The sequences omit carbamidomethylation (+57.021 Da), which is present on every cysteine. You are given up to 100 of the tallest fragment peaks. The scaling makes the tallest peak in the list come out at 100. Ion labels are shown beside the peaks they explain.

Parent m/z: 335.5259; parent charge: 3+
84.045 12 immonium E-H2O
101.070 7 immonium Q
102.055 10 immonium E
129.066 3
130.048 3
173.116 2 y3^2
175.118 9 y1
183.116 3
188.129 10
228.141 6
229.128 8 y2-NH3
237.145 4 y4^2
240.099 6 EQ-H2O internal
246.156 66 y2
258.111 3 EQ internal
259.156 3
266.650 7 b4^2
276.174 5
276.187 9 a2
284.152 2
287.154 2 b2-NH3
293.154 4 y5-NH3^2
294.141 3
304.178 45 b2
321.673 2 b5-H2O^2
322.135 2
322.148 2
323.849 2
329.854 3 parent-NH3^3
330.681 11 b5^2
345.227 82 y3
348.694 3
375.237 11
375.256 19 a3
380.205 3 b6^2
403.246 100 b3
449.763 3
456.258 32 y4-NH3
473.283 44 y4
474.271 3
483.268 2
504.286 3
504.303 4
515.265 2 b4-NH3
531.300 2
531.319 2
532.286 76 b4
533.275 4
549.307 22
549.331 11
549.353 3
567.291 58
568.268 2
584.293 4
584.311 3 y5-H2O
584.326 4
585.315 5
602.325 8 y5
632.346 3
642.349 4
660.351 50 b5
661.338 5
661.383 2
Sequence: RFVEQVAR
Confidence in the match: almost certain
Theoretical neutral mass: 1003.5563 Da; Matched intensity: 75%; Bond coverage: 6 of 7; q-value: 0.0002; Protein: Collagen alpha-2(VI) chain (COL6A2, P12110); Taxon: Homo sapiens; Residues whose order the peaks leave open: R1-F2

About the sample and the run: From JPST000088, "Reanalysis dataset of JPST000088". Material from Homo sapiens was analysed. Protease used: trypsin. Spectra from TripleTOF 5600.